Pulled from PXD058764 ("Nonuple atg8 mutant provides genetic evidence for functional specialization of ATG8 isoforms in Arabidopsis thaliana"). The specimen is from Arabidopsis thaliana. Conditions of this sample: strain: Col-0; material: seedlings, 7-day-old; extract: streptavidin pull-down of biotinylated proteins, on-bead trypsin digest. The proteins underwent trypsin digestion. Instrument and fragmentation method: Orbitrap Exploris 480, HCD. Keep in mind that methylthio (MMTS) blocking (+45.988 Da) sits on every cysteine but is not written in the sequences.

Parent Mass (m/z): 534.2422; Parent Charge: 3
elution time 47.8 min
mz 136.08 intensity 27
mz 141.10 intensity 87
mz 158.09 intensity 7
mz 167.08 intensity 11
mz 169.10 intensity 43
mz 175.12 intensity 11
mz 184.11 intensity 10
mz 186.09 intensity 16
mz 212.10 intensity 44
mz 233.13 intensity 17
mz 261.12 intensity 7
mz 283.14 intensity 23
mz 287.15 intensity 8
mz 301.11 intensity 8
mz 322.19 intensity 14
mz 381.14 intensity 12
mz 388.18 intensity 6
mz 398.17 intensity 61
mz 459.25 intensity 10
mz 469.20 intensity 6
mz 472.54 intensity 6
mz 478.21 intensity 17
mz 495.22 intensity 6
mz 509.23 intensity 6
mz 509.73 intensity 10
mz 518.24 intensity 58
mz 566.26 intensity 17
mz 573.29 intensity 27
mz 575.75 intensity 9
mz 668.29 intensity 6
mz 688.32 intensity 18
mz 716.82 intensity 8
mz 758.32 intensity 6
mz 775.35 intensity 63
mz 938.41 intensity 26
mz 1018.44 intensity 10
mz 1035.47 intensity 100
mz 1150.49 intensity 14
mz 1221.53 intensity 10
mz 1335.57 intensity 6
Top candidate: PAPNADPYSDNHFR
Certainty: almost certain, 99%
Modifications: none; Explained intensity: 96%; Cleavages seen: 12 of 13; Protein match: Phragmoplastin DRP1C (DRP1C, Q8LF21); Taxon: Arabidopsis thaliana; Precursor neutral mass: 1599.705 Da; Specificity: one end was not made by the enzyme; Residues the ladder does not order: P1-A2
Interpreted peaks: 1035.47 -> y8, 141.10 -> a2, 775.35 -> y6, 398.17 -> internal PNAD, 518.24 -> y8++, 212.10 -> internal PN, 169.10 -> b2, 136.08 -> Imm-Y, 573.29 -> y4, 938.41 -> y7, 283.14 -> internal APN, 688.32 -> y5, 566.26 -> b6, 478.21 -> y12+++, 233.13 -> internal PY-CO, 186.09 -> internal NA, 1150.49 -> y9, 322.19 -> y2, 175.12 -> y1, 184.11 -> internal PN-CO, 1018.44 -> y8-NH3, 1221.53 -> y10, 509.73 -> y8-NH3++, 459.25 -> y3, 575.75 -> y9++, 301.11 -> internal NAD, 287.15 -> y4++, 716.82 -> y12++, 158.09 -> y1-NH3, 261.12 -> internal PY, 1335.57 -> y11, 495.22 -> internal PNADP, 668.29 -> y11++, 509.23 -> y8-H2O++, 388.18 -> y6++, 758.32 -> y6-NH3